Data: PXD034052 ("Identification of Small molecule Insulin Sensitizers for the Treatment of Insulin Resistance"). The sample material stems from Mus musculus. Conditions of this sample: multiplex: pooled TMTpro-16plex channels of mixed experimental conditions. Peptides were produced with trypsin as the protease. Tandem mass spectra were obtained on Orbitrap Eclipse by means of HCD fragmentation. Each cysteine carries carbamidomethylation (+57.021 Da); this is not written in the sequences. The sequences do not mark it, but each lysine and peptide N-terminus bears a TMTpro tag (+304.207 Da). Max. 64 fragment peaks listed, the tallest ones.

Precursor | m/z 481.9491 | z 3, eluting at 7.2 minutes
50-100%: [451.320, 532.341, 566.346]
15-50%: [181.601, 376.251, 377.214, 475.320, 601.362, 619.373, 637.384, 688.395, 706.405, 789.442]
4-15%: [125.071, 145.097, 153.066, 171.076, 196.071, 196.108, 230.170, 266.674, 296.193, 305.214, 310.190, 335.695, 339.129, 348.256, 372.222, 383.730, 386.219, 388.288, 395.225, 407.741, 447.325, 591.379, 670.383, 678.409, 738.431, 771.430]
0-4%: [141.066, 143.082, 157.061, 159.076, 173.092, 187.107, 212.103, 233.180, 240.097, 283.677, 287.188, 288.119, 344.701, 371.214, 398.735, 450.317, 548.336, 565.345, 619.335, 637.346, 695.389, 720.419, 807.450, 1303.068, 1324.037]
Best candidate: AVGSSTADK (confidence 0.99)
Mods: only the fixed ones
Chemical formula: C49[13C]14H108N12[15N]4O21
Mass error: +2.0 ppm
Bond coverage: 8 of 8
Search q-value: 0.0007
Protein's organism: Mus musculus
Neutral mass: 1442.825 Da
Peak annotations: 145.097 internal-TA-CO, 173.092 internal-TA, 283.677 y2²⁺, 288.119 internal-TAD, 305.214 intact tag, 310.190 y3-H2O²⁺, 348.256 a1, 376.251 b1, 447.325 a2, 451.320 y1, 475.320 b2, 532.341 b3, 548.336 y2-H2O, 566.346 y2, 591.379 a4, 601.362 b4-H2O, 619.373 b4, 637.384 y3, 678.409 a5, 688.395 b5-H2O, 706.405 b5, 720.419 y4-H2O, 738.431 y4, 789.442 b6-H2O, 807.450 b6